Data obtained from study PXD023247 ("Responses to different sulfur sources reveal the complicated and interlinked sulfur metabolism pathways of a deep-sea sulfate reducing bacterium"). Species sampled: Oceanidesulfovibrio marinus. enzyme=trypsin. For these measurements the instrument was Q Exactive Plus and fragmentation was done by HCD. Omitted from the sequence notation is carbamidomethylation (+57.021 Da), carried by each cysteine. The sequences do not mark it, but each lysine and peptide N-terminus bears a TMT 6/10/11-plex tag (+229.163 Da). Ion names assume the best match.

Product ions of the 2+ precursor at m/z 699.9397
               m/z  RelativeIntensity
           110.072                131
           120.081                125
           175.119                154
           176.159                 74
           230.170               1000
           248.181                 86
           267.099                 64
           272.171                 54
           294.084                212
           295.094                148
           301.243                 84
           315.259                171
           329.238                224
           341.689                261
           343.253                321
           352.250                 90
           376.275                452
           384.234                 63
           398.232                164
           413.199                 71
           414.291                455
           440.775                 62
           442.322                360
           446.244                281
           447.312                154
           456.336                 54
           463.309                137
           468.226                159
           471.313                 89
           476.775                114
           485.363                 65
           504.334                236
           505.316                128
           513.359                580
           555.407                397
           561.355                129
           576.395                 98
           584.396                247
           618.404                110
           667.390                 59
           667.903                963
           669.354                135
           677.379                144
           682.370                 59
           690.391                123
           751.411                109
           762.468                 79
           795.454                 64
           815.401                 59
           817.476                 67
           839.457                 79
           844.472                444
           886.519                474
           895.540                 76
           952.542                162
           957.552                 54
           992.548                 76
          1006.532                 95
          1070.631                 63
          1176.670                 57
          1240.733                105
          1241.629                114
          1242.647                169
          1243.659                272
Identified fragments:
230.17  intact tag
376.28  y1
844.47  y6
555.41  b3
442.32  b2
329.24  b1
447.31  y2
561.36  y3
301.24  a1
1070.63  y8
957.55  y7
Interpretation: VLIPADNAK
Estimated probability: 0.99
Other contenders: none
PTMs: only the fixed ones; Elemental formula: C58[13C]8H113N13[15N]2O17; Calculated mass: 1397.8648 Da; Error: +0.0 ppm; Share of listed intensity explained: 28%; Source protein: Lon protease (lon, A0ABX6NC79); Position in protein: 748-756